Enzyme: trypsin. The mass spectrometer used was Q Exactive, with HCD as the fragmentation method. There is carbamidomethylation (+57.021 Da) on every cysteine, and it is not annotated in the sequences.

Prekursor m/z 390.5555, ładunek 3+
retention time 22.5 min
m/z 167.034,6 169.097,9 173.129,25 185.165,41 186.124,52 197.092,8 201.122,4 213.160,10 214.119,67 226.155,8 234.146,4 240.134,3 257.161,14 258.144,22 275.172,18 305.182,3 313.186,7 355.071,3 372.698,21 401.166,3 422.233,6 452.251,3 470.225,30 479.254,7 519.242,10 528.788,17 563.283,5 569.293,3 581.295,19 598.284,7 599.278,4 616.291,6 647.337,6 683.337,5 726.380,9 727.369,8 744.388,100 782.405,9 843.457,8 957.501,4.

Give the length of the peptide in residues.
It contains 10 residues.

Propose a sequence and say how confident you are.
IVNVPKEDQK
How sure: 99%
Other possibilities: none in contention

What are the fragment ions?
185.17 [a2]; 186.12 [int(VN-CO)]; 213.16 [b2]; 214.12 [int(VN)]; 226.16 [int(PK)]; 257.16 [y2-H2O]; 258.14 [y2-NH3]; 275.17 [y2]; 313.19 [int(VNV)]; 372.70 [y6(2+)]; 422.23 [y7(2+)]; 470.23 [int(PKED)]; 479.25 [y8(2+)]; 519.24 [y4]; 528.79 [y9(2+)]; 598.28 [int(PKEDQ)]; 647.34 [y5]; 726.38 [y6-H2O]; 727.37 [y6-NH3]; 744.39 [y6]; 843.46 [y7]; 957.50 [y8]

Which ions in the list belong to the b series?
b2.